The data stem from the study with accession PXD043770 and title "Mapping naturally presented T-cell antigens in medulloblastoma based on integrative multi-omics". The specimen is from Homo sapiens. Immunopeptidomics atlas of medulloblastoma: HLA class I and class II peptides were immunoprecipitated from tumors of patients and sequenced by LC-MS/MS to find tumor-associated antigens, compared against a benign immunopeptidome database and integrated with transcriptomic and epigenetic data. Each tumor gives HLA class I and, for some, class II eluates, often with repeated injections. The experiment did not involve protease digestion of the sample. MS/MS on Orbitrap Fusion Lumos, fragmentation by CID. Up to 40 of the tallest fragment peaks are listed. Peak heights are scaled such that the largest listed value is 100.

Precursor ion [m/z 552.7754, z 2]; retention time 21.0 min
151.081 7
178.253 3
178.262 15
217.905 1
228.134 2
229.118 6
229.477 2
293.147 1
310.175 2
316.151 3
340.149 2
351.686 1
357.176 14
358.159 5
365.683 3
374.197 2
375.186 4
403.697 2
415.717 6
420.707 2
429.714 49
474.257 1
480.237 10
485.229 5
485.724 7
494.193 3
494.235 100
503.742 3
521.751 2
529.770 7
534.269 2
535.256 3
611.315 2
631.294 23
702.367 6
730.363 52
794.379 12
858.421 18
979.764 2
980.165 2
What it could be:
1) SRYSHVQEV, 99%
Modifications: none; Calculated mass: 1103.5360 Da; Share of listed intensity explained: 77%; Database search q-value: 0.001; Neutral mass: 1103.536 Da; Order not shown by the fragments: S1-S4, E8-V9
What each peak is: y3 at 375.186 | y4 at 474.257 | y5 at 611.315 | b4 at 494.235 | b5 at 631.294 | b5(2+) at 316.151 | b6 at 730.363 | b6(2+) at 365.683 | b7 at 858.421 | b7(2+) at 429.714 | y2-H2O at 229.118 | y3-H2O at 357.176 | y3-NH3 at 358.159 | b7-H2O(2+) at 420.707 | b8-H2O(2+) at 485.229 | b8-NH3(2+) at 485.724 | a6 at 702.367 | int. VQ at 228.134